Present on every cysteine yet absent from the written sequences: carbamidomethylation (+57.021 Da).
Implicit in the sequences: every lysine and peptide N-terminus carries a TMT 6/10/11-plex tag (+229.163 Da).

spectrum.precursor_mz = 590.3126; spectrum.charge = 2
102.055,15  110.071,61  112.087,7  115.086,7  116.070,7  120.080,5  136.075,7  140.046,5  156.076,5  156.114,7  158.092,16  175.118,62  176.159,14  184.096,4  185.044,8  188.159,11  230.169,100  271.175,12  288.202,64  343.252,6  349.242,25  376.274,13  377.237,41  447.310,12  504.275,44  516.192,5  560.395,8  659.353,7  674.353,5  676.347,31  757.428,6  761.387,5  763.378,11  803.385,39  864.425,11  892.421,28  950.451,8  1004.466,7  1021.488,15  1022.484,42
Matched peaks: immonium E = 102.055, immonium R-NH3 = 112.087, immonium F = 120.080, y1-NH3 = 158.092, y1 = 175.118, whole tag = 230.169, y2-NH3 = 271.175, y2 = 288.202, a1 = 349.242, b1 = 377.237, y4 = 504.275, PSDSE internal = 516.192, b4 = 676.347, b5 = 763.378, y7 = 803.385, a6 = 864.425, b6 = 892.421
First choice: FPSDSELR, 0.98
Chemical formula: C49[13C]4H83N12[15N]O17; Mass error: -2.4 ppm; Intensity explained: 65%; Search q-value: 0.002; Protein's organism: Nematostella vectensis; Order taken from the database: P2-D4

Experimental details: Sampled organism(s): Nematostella vectensis. Sample details: material: decellularized mesoglea (extracellular matrix). The protein sample was treated with trypsin for digestion. Spectra were acquired on Q Exactive.